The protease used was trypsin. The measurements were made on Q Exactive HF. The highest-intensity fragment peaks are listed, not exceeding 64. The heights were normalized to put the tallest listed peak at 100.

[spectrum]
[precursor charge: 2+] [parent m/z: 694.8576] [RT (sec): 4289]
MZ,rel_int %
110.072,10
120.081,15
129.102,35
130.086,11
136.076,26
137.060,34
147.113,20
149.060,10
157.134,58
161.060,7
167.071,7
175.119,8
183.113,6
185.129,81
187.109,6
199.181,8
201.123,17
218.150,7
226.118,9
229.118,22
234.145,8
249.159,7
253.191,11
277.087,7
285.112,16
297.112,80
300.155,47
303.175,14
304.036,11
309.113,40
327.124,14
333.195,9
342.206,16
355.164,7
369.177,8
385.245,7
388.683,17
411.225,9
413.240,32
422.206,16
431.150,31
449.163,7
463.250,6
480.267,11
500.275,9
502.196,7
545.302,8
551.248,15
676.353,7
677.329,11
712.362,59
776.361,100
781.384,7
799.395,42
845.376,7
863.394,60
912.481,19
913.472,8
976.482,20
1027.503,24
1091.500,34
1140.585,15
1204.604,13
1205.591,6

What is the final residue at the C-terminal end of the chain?
K, lysine.

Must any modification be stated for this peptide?
Yes, namely oxidation on M10.

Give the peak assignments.
129.10: y1-H2O; 130.09: y1-NH3; 147.11: y1; 157.13: a2; 185.13: b2; 300.16: internal ALD; 355.16: internal PQE; 385.25: a4; 388.68: y6++; 413.24: b4; 422.21: y3; 502.20: internal PQEM[Oxidation]; 551.25: y4; 712.36: y6-CH4SO; 776.36: y6; 799.40: y7-CH4SO; 845.38: y7-H2O; 863.39: y7; 912.48: y8-CH4SO; 976.48: y8; 1027.50: y9-CH4SO; 1091.50: y9; 1140.59: y10-CH4SO; 1204.60: y10

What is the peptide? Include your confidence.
{"IALDLSPQEM[Oxidation]QK": "near certain"}